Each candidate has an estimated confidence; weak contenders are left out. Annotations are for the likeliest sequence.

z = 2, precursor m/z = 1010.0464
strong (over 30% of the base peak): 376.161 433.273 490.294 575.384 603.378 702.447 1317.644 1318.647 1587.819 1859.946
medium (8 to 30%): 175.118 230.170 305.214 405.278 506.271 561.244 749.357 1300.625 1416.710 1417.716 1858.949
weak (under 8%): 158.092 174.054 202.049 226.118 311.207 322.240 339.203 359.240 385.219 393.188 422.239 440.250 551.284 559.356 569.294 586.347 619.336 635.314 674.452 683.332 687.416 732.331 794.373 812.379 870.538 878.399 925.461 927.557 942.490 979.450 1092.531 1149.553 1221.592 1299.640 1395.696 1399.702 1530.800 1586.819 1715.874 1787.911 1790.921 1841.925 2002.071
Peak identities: {"y1 +R": 175.118, "y2 +W[Dioxidation]": 393.188, "y3 +L": 506.271, "y4 +E": 635.314, "y5 +N": 749.357, "y6 +E": 878.399, "y7 +T": 979.450, "y8 +L": 1092.531, "y9 +G": 1149.553, "y11 +PA": 1317.644, "y12 +V": 1416.710, "y14 +GI": 1586.819, "b1 +[TMTpro]-Q": 433.273, "b2 +G": 490.294, "b3 +I": 603.378, "b4 +V": 702.447, "b6 +PA": 870.538, "b7 +G": 927.557, "y1-17": 158.092, "y2-17": 376.161, "y5-17": 732.331, "y11-18": 1299.640, "y11-17": 1300.625, "b3-17": 586.347, "a1": 405.278, "a3": 575.384, "a4": 674.452, "internal-PAG": 226.118, "internal-PAGL": 339.203, "internal-PAGLT": 440.250, "internal-PAGLTE": 569.294, "tag ion": 305.214}
First choice: [TMTpro]-QGIVPAGLTENELW[Dioxidation]R
Assignment confidence: 0.90
Also possible: none close
PTMs: a TMTpro tag on the N-terminus and dioxidation on W14; Molecular formula: C83[13C]7H144N22[15N]2O28; Theoretical neutral mass: 2018.0757 Da; Intensity explained: 58%; From protein: Sideroflexin-1 (Sfxn1, Q99JR1); Position in protein: 56-70; Precursor neutral mass: 2018.078 Da; Order taken from the database: P5-A6

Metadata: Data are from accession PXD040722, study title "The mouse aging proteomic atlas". Species of origin: Mus musculus. The sample: strain: C57BL/6J; genotype: wild type; mixed in run: ages 6, 15, 24 and 30 months. The protein sample was treated with trypsin for digestion. The spectra were recorded on Orbitrap Fusion Lumos.